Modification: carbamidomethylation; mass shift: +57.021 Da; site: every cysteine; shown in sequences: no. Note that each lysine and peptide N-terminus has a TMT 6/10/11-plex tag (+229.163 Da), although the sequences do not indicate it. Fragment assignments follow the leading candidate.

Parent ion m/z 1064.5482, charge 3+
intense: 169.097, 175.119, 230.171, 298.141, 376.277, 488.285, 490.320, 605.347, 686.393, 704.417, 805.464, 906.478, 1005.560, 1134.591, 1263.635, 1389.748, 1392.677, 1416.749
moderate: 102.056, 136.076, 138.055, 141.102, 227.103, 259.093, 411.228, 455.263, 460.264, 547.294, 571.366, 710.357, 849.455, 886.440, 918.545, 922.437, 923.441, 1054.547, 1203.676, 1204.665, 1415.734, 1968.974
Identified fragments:
102.056: E immonium
136.076: Y immonium
141.102: internal-PA-CO
169.097: internal-PA
227.103: internal-EP
230.171: intact tag
259.093: internal-EE
298.141: internal-EPA
376.277: y_1
411.228: internal-PAEL
490.320: y_2
571.366: b_3
605.347: y_3
686.393: b_4
704.417: y_4
805.464: y_5
849.455: b_5
906.478: b_6
918.545: y_6
1134.591: b_8
1263.635: b_9
1389.748: y_11
1392.677: b_10
Ranked matches:
* LIDDYGVEEEPAELPEGTSLTVDNK (prob. 0.99)
Modified residues: only the fixed ones
Chemical formula: C134[13C]8H225N29[15N]2O51
Monoisotopic mass: 3190.6175 Da
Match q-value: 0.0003
Measured neutral mass: 3190.623 Da
Order taken from the database: L1-D3, V7-E8, P11-L14, P15-S19

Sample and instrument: Origin (species): Homo sapiens. The sample: run type: fraction series; material: synovial tissue; mixed groups: rheumatoid arthritis pools and osteoarthritis pools; extract: high pH reversed-phase peptide fraction. Digestion protease: trypsin. Fragmentation by HCD; spectra measured on Q Exactive.